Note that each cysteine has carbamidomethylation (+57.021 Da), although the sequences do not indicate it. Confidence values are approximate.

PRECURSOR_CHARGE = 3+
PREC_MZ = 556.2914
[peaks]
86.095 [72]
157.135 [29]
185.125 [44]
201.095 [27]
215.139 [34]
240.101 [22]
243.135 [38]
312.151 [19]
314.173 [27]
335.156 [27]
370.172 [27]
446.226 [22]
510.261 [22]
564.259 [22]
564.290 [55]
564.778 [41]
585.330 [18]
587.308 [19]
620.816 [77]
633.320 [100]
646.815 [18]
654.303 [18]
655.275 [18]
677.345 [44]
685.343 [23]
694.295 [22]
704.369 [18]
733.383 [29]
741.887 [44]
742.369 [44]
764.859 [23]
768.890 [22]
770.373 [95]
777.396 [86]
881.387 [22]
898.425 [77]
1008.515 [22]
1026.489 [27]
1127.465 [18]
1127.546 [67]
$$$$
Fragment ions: y5 (633.32); y6 (770.37); y7 (898.43); y8 (1026.49); y9 (1127.55); y10^2+ (620.82); y11^2+ (677.35); y12^2+ (741.89); y13^2+ (777.40); b2 (185.13); b3 (314.17); y7-NH3 (881.39); y13-NH3^2+ (768.89); a2 (157.14); int(LT) (215.14); int(EL) (243.14); imm. L/I (86.10)
Best hit: LAELLTQQHGLQCR, probability 0.99
Bond coverage: 9 of 13
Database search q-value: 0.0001
Observed mass: 1665.852 Da
Residues the ladder does not order: G10-R14

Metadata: The sample was obtained from Homo sapiens. Sample details: strain: induced pluripotent stem cell line 606A1, passage 46; material: cell lysate. Digestion enzyme: trypsin. Instrument of acquisition: TripleTOF 5600.